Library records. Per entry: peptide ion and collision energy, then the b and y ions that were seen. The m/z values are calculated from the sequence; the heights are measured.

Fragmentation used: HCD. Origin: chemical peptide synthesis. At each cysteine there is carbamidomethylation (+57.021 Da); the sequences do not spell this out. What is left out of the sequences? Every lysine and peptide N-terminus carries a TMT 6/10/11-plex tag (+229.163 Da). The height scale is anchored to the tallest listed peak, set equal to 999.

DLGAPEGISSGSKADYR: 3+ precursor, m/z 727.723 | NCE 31
175.119 40 y1
338.182 699 y2
345.197 50 b1
458.281 30 b2
513.282 10 y7++
515.303 20 b3
556.799 10 y8++
586.340 120 b4
600.315 20 y9++
798.415 80 y13++
812.435 50 b6
829.462 20 b13++
833.934 10 y14++
862.444 70 y15++
864.980 20 b14++
869.457 50 b7
918.986 50 y16++
922.494 999 b15++
982.541 30 b8
1004.025 40 b16++
1112.590 10 y8
1199.622 30 y9

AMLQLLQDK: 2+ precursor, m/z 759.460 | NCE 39
301.207 569 b1
376.276 999 y1
432.248 579 b2
491.303 200 y2
545.332 350 b3
619.361 230 y3
673.390 509 b4
732.445 230 y4
786.474 300 b5
845.529 140 y5
899.559 140 b6
973.588 80 y6
1027.617 50 b7
1086.672 60 y7
1142.644 100 b8
1217.713 50 y8

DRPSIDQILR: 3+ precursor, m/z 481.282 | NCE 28
175.119 360 y1
251.153 150 b2++
288.203 40 y2
345.197 50 b1
401.287 60 y3
457.251 999 b6++
471.274 100 y8++
501.298 40 b2
521.280 290 b7++
529.346 400 y4
549.325 70 y9++
577.822 390 b8++
634.364 330 b9++
644.373 290 y5
757.457 30 y6
941.541 70 y8
1041.553 20 b7

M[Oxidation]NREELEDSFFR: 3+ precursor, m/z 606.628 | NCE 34
175.119 571 y1
556.288 999 y4
631.798 428 b8++
671.315 285 y5
675.314 143 b9++
721.339 143 y11++
748.848 143 b10++
913.441 143 y7

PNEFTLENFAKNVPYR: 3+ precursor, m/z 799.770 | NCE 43
175.119 999 y1
338.182 90 y2
435.235 729 y3
441.266 380 b2
534.303 260 y4
538.824 80 y7++
570.308 799 b3
612.359 100 y8++
648.346 180 y5
669.380 80 y9++
717.377 460 b4
818.425 460 b5
840.967 40 y12++
875.482 90 b11++
914.501 80 y13++
931.509 220 b6
1005.604 100 y6
1060.551 170 b7
1076.641 100 y7
1112.096 40 b15++
1174.594 100 b8
1223.710 40 y8
1337.753 60 y9
1466.795 70 y10
1579.879 50 y11

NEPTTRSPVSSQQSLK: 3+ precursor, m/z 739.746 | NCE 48
344.213 899 b1
376.276 829 y1
464.756 90 b6++
473.256 999 b2
489.360 230 y2
556.799 20 b8++
570.308 70 b3
576.392 290 y3
606.333 20 b9++
671.356 180 b4
693.365 20 b11++
704.450 90 y4
757.394 40 b12++
772.404 100 b5
821.423 30 b13++
832.509 10 y5
919.541 30 y6
928.505 30 b6
1006.573 50 y7
1015.537 20 b7
1202.694 20 y9
1289.726 10 y10